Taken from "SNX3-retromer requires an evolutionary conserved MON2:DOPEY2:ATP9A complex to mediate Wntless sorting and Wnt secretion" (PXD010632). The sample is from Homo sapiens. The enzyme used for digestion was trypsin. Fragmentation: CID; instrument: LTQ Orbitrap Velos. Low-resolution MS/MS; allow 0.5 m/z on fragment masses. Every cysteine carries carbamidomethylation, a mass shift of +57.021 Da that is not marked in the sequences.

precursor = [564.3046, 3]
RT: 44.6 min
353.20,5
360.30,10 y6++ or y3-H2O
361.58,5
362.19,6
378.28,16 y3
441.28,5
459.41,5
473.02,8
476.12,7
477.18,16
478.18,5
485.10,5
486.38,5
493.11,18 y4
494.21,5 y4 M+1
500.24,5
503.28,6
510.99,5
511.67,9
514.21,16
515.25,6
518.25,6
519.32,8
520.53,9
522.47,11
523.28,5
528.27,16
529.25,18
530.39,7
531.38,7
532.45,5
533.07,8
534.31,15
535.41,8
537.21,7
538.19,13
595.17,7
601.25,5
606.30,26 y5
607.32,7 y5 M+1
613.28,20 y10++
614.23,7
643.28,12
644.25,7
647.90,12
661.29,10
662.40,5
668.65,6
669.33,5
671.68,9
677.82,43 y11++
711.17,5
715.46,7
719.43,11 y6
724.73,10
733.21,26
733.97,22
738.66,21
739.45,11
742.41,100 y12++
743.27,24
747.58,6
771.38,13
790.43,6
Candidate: AK[+8.0142]EETYNQLLDK[+8.0142]GR[+10.0083] 0.99
Modified residues: a heavy SILAC label on K2, a heavy SILAC label on K12 and a heavy SILAC label on R14
Monoisotopic mass: 1689.8896 Da
Precursor error: +1.4 ppm
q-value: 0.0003
Species: Homo sapiens
Precursor neutral mass: 1689.892 Da